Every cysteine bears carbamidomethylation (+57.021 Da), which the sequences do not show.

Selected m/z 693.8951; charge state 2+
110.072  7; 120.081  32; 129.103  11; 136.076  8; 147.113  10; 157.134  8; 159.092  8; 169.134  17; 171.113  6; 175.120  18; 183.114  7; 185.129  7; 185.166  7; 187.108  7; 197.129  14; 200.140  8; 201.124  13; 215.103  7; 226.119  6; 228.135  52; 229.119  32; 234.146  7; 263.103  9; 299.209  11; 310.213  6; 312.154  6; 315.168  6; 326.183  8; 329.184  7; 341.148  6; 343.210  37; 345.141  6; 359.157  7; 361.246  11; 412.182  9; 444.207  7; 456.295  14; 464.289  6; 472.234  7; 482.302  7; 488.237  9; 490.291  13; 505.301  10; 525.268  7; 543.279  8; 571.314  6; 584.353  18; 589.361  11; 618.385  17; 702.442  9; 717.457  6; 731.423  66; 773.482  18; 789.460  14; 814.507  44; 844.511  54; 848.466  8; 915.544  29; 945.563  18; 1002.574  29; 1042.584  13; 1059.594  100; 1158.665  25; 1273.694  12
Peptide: IDVGSAIFQIPAR (90%)
Mods: none
Molecular formula: C63H103N17O18
Theoretical neutral mass: 1385.7667 Da
Cleavages seen: 11 of 12
Protein: F420-dependent glucose-6-phosphate dehydrogenase (fgd5, A0ABY3ZB64)
Position in protein: 57-69
Order not fixed by the main ion series: P11-A12
Peak annotations:
175.120  y1 +R
343.210  y3 +PA
456.295  y4 +I
584.353  y5 +Q
731.423  y6 +F
844.511  y7 +I
915.544  y8 +A
1002.574  y9 +S
1059.594  y10 +G
1158.665  y11 +V
1273.694  y12 +D
229.119  b2 +ID
543.279  b6
326.183  y3-NH3
525.268  b6-H2O
201.124  a2
157.134  internal AI-CO
185.129  internal AI
187.108  internal DV-CO
215.103  internal DV
315.168  internal VGSA
329.184  internal GSAI
359.157  internal DVGS
120.081  imm F

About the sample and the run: The sample was taken from Streptomyces rimosus subsp. rimosus. Sample details: material: cells. Proteins were subjected to digestion with trypsin. The experiment used Q Exactive HF as its mass spectrometer. Fragments with a clear isotope pattern were recalculated as singly charged ions.